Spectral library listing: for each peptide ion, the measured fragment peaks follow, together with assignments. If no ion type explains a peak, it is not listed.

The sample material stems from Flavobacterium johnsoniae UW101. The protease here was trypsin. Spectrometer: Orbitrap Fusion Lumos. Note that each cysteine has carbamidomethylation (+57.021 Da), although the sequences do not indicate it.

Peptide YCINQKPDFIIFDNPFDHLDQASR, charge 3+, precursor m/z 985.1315
175.118,11.4 = y1
213.086,15.4 = internal PD
228.133,4.9 = internal IN
243.107,16.6 = internal NQ
262.150,7.0 = y2
296.105,9.9 = a2
324.100,60.9 = b2
333.186,5.8 = y3
356.191,6.2 = internal INQ
360.153,51.8 = internal PDF
376.185,4.9 = internal DFI
388.163,4.9 = internal CIN
413.710,6.4 = y7++
437.183,10.3 = b3
443.232,6.0 = y4-H2O
444.217,5.3 = y4-NH3
461.244,59.7 = y4
471.223,4.8 = y8++
473.237,26.5 = internal PDFI
551.226,9.9 = b4
576.270,27.6 = y5
584.276,5.2 = y10-H2O++
586.320,8.2 = internal PDFII
593.283,23.9 = y10++
650.304,6.2 = y11++
650.806,6.5 = y11++ iso1
679.282,13.4 = b5
689.353,28.2 = y6
808.398,6.0 = y7-H2O
826.411,100.0 = y7
837.891,5.3 = y14++
924.414,7.5 = y8-NH3
941.437,36.3 = y8
1074.005,7.9 = y18++
1088.502,22.9 = y9
1166.521,10.3 = b9
1167.532,13.0 = b9 iso1
1185.555,66.0 = y10
1279.603,10.6 = b10
1282.580,7.5 = y11-NH3
1299.596,35.0 = y11
1397.600,5.6 = y12-NH3
1414.622,23.1 = y12
1561.689,28.8 = y13
1674.773,13.8 = y14
Match probability: 99%

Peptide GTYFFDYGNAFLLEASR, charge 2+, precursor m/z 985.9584
175.118,25.7 = y1
283.143,27.2 = internal YF-CO
304.128,58.6 = b3-H2O
311.138,17.2 = internal YF
322.138,14.2 = b3
333.187,43.9 = y3
410.167,20.1 = internal FFD
462.229,15.4 = y4
575.314,28.6 = y5
688.395,22.0 = y6
835.464,24.9 = y7
906.497,29.9 = y8
1020.542,17.6 = y9
1077.561,97.3 = y10
1240.623,100.0 = y11
1355.650,69.5 = y12
1502.714,55.7 = y13
1649.772,11.6 = y14
Match probability: 99%

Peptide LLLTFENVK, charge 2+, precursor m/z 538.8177
120.080,3.1 = immonium F
129.101,3.8 = y1-H2O
147.112,5.9 = y1
186.123,3.0 = internal NV-CO
187.143,5.1 = internal LT-CO
199.179,100.0 = a2
214.117,1.6 = internal NV
215.138,5.3 = internal LT
221.127,3.6 = internal TF-CO
227.174,48.4 = b2
244.092,2.9 = internal EN
246.180,4.0 = y2
249.122,6.0 = internal TF
277.117,4.2 = internal FE
340.258,2.1 = b3
343.158,2.0 = internal ENV
343.196,5.0 = y3-NH3
360.222,14.9 = y3
378.164,3.3 = internal TFE
391.159,8.3 = internal FEN
416.729,2.2 = y7-H2O++
471.253,3.8 = y4-H2O
489.264,9.3 = y4
490.226,2.5 = internal FENV
491.245,2.2 = internal LTFE
492.206,7.3 = internal TFEN
619.305,1.5 = y5-NH3
636.331,28.1 = y5
719.367,2.2 = y6-H2O
737.378,49.6 = y6
832.451,7.5 = y7-H2O
833.443,4.0 = y7-NH3
850.460,72.3 = y7
963.544,9.4 = y8
Match probability: 99%